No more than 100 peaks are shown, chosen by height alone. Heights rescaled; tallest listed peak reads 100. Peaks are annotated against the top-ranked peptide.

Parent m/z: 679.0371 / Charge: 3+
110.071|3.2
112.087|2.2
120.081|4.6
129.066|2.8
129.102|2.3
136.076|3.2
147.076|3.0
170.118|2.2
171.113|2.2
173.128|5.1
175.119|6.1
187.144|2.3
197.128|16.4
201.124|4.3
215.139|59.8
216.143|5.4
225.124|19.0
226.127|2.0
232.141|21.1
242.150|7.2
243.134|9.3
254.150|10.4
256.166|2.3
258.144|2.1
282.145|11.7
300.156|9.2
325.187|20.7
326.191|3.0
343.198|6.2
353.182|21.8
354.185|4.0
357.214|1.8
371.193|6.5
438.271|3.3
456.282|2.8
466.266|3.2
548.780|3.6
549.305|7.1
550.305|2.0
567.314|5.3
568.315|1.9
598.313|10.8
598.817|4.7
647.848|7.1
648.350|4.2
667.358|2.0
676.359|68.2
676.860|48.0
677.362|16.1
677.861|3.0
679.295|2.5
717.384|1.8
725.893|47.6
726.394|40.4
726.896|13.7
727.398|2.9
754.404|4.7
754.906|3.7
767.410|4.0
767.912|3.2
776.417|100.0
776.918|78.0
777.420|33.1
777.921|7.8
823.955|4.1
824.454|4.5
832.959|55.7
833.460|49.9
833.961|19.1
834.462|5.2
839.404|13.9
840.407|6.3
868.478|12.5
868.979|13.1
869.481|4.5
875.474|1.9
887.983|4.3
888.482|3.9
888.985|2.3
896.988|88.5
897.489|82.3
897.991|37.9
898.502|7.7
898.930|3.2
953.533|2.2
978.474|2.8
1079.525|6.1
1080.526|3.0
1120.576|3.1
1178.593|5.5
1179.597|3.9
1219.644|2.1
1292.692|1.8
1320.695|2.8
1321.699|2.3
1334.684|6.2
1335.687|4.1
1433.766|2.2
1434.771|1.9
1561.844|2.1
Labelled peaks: 175.12: y1; 232.14: y2; 839.40: y7; 548.78: y9++; 598.31: y10++; 647.85: y11++; 676.36: y12++; 725.89: y13++; 776.42: y14++; 832.96: y15++; 868.48: y16++; 896.99: y17++; 953.53: y18++; 243.13: b2; 300.16: b3; 371.19: b4; 978.47: y8-NH3; 1079.53: y9-NH3; 1178.59: y10-NH3; 1334.68: y12-NH3; 667.36: y12-H2O++; 717.38: y13-NH3++; 767.41: y14-H2O++; 823.96: y15-H2O++; 887.98: y17-H2O++; 225.12: b2-H2O; 282.15: b3-H2O; 353.18: b4-H2O; 466.27: b5-H2O; 567.31: b6-H2O; 215.14: a2; 343.20: a4; 129.07: GA internal; 171.11: IG internal; 173.13: TV-CO internal; 201.12: TV internal; 242.15: IGA internal; 256.17: VGV internal; 258.14: TVG internal; 357.21: TVGV internal; 112.09: immonium R-NH3; 120.08: immonium F; 216.14: a2 iso1; 226.13: b2-H2O iso1; 354.19: b4-H2O iso1; 568.32: b6-H2O iso1; 598.82: y10++ iso1; 648.35: y11++ iso1; 676.86: y12++ iso1; 677.36: y12++ iso2; 677.86: y12++ iso3; 726.39: y13++ iso1; 726.90: y13++ iso2; 727.40: y13++ iso3; 767.91: y14-H2O++ iso1; 776.92: y14++ iso1; 777.42: y14++ iso2; 777.92: y14++ iso3; 824.45: y15-H2O++ iso1; 833.46: y15++ iso1; 833.96: y15++ iso2; 834.46: y15++ iso3; 840.41: y7 iso1; 868.98: y16++ iso1; 869.48: y16++ iso2; 888.48: y17-H2O++ iso1; 888.99: y17-H2O++ iso2; 897.49: y17++ iso1; 897.99: y17++ iso2; 1080.53: y9-NH3 iso1; 1179.60: y10-NH3 iso1; 1335.69: y12-NH3 iso1
Matches:
- EIGALTVGVVTRPFSFEGR, probability 50%
- ELGALTVGVVTRPFSFEGR, probability 50%
Leucine and isoleucine cannot be told apart here.

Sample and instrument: The digest was prepared with trypsin. Data were collected with HCD fragmentation on Orbitrap Exploris 480.